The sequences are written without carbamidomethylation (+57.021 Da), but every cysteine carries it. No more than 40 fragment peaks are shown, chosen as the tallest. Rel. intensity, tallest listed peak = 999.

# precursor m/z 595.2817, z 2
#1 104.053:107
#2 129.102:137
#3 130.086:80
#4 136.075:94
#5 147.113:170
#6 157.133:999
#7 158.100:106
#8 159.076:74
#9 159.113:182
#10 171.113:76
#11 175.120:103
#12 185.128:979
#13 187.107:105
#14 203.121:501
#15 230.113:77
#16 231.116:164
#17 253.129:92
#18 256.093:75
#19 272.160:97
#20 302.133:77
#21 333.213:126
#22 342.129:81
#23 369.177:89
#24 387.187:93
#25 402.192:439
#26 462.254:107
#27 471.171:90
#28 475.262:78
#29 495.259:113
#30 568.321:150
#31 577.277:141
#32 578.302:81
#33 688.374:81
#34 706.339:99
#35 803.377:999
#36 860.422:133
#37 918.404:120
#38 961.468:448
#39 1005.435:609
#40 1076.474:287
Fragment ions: y1 147.113 | y3 333.213 | y4 462.254 | y5 577.277 | y7 803.377 | y7^2 402.192 | y8 918.404 | y9 1005.435 | y10 1076.474 | b2 185.128 | b3 272.160 | b4 387.187 | y1-H2O 129.102 | y1-NH3 130.086 | b4-H2O 369.177 | a2 157.133 | internal-AS 159.076 | internal-SV-CO 159.113 | internal-SV 187.107 | internal-DPE 342.129 | internal-PEDE 471.171
Proposed sequence: IASDPEDESVK
Assignment confidence: 0.99
Mods: none
Molecular formula: C49H80N12O22
Calculated monoisotopic mass: 1188.5510 Da
Error: -1.8 ppm
Bond coverage: 8 of 10
Precursor neutral mass: 1188.549 Da
Residues the ladder does not order: P5-E6, S9-V10

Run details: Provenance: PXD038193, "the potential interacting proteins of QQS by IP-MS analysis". Species sampled: Arabidopsis thaliana. Experimental condition: material: anthers; time: flower stage 12-15; genotype: QQS overexpression (35S:QQS-GFP); extract: anti-GFP immunoprecipitation. Digestion enzyme: trypsin. Setup: LTQ, HCD.